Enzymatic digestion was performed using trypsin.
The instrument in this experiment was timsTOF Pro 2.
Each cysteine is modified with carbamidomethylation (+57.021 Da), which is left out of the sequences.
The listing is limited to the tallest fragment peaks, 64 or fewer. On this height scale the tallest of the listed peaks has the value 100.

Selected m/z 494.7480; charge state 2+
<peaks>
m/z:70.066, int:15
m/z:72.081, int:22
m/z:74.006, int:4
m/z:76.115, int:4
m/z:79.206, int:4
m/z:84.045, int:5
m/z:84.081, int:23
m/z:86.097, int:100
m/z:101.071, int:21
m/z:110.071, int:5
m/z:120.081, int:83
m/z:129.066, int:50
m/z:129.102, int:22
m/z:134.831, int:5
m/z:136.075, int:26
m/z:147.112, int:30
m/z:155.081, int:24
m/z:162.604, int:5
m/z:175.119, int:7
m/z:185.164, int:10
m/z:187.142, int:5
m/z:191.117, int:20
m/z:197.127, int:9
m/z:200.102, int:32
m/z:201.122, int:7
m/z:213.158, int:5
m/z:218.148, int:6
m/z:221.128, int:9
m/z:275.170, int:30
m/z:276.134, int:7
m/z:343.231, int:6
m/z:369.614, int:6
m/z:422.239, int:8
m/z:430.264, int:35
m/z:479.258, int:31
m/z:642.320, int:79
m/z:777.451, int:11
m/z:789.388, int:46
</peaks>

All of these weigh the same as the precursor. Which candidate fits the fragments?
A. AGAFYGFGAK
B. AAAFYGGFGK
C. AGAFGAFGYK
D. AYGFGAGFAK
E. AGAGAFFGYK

The answer is A. Matched ions (b and y): 9 for A, 1 for B, 5 for C, 3 for D and 4 for E.

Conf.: firm
What each peak is: 84.081 [Imm-K-NH3]; 101.071 [a2]; 120.081 [Imm-F]; 129.066 [b2]; 129.102 [y1-H2O]; 136.075 [Imm-Y]; 147.112 [y1]; 200.102 [b3]; 201.122 [y2-NH3]; 218.148 [y2]; 275.170 [y3]; 276.134 [int. GAF]; 422.239 [y4]; 479.258 [y5]; 642.320 [y6]; 789.388 [y7]